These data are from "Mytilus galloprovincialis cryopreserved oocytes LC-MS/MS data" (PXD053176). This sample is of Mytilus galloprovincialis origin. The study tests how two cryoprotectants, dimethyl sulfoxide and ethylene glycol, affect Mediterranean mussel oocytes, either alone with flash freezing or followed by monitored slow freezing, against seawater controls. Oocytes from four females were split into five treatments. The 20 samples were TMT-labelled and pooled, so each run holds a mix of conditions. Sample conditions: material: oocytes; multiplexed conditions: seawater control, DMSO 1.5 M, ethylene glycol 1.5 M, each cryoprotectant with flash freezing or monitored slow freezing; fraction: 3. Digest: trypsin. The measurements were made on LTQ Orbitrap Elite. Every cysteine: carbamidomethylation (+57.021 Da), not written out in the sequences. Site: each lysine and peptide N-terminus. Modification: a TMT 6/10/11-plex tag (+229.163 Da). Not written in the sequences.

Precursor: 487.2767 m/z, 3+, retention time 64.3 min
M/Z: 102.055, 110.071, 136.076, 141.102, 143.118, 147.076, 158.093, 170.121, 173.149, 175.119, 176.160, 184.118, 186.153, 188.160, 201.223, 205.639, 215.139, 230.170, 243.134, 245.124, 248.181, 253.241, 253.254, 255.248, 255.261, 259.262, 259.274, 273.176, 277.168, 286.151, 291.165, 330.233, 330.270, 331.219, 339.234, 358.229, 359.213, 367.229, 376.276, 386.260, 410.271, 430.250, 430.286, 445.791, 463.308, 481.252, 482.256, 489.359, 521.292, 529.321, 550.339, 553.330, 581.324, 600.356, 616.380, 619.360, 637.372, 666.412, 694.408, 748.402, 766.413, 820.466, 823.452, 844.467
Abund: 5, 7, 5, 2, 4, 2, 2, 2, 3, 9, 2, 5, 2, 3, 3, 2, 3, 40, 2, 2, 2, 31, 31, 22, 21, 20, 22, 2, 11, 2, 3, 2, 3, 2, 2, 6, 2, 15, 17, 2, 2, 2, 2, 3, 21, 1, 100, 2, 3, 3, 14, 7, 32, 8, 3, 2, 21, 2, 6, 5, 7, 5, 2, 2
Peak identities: 482.26 b2 | 230.17 whole tag | 581.32 b3 | 463.31 y2 | 637.37 y4 | 376.28 y1 | 367.23 b1 | 550.34 y3 | 553.33 a3 | 110.07 immonium H | 766.41 y5 | 694.41 b4 | 184.12 b1²⁺ | 102.06 immonium E | 748.40 y5-H2O | 215.14 int(LE-CO) | 291.17 b3²⁺ | 339.23 a1 | 666.41 a4 | 823.45 b5 | 243.13 int(LE) | 619.36 y4-H2O
Plausible peptides:
1. HN(+0.98)VLESSSK | almost certain
Formula: C57[13C]8H108N14[15N]2O21; Calculated mass: 1458.8084 Da; Precursor mass error: -0.1 ppm; Cleavages seen: 8 of 8; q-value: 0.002; Protein: Vitellogenin (MGAL_10B083961, A0A8B6F3S5); Taxon: Mytilus galloprovincialis; Residues whose order the peaks leave open: none